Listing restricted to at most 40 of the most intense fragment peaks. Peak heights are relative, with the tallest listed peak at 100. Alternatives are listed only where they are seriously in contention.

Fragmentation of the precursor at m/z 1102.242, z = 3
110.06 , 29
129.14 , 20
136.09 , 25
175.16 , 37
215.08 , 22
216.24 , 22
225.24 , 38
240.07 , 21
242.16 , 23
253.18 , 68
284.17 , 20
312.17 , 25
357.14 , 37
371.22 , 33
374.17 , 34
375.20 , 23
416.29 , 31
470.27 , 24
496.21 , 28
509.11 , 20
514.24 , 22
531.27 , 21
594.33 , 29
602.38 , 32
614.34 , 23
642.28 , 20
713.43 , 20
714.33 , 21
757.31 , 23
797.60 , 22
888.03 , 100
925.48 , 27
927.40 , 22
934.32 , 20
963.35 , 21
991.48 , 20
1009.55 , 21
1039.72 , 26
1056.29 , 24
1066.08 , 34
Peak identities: 175.16 y1, 242.16 b3-17, 357.14 b4-17, 374.17 b4, 416.29 y3, 470.27 b5-17, 514.24 y4-17 or b11(2+), 531.27 y4, 602.38 y5, 714.33 b8, 888.03 y16(2+), 925.48 y8, 927.40 b19(2+), 1009.55 b11-18, 1039.72 y9, 1066.08 y20(2+)
Assignment: NGSDLGVADVVFAGVEPPKLDANNPIIADLQR
Probability: 0.90
Molecular formula: C145H234N40O48 | Calculated monoisotopic mass: 3303.7099 Da | Bond coverage: 11 of 31 | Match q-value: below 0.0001 | Protein: Putative virion structural protein 1 (SPN3US_0045, G5DED8) | Location: 72-103 | Species: Salmonella phage | Precursor neutral mass: 3303.704 Da | Order not fixed by the main ion series: N1-D4, L5-A8, D9-F12, A13-E16, P17-K19, L20-N23, P25-I27, L30-Q31

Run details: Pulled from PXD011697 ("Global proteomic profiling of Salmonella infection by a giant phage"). Species of origin: Salmonella phage SPN3US. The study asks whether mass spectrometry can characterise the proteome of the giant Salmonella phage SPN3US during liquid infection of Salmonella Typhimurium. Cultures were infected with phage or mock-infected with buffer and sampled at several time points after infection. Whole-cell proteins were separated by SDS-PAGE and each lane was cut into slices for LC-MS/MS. Conditions of this sample: material: cells; medium: M9CA medium with glucose. Enzyme: trypsin. The instrument was Orbitrap Fusion Lumos. Expect fragment mass errors of up to 0.5 m/z.